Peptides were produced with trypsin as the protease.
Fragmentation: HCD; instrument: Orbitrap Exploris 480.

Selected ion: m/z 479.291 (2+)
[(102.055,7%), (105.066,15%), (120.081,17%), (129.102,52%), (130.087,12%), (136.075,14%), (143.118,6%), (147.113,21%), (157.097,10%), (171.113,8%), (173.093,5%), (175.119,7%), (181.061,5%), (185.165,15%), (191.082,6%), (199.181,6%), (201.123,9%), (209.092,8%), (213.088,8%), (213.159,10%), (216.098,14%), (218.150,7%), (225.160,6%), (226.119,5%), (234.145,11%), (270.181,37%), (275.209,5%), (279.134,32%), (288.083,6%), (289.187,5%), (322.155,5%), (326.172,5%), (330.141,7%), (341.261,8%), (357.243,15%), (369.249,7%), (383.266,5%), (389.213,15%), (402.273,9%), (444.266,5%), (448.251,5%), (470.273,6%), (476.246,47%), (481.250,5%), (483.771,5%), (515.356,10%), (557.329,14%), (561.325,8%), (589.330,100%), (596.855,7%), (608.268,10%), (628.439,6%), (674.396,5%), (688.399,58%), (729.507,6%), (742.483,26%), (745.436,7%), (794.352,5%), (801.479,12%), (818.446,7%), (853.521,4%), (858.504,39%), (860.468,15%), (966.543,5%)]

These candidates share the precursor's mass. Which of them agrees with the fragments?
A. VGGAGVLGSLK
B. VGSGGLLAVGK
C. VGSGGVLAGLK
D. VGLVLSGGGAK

Choose D, VGLVLSGGGAK. Tally of matched b and y ions: 4 for A, 4 for B, 4 for C and 11 for D.

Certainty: 99%
Identified fragments: [(129.102, "a(2)"), (130.087, "y(1)-NH3"), (143.118, "internal-GL-CO"), (147.113, "y(1)"), (157.097, "b(2)"), (171.113, "internal-GL"), (185.165, "internal-LV-CO"), (201.123, "y(2)-NH3"), (213.159, "internal-LV"), (218.150, "y(2)"), (270.181, "b(3)"), (369.249, "b(4)"), (383.266, "internal-GLVL"), (389.213, "y(5)"), (476.246, "y(6)"), (589.330, "y(7)"), (688.399, "y(8)"), (801.479, "y(9)"), (858.504, "y(10)")]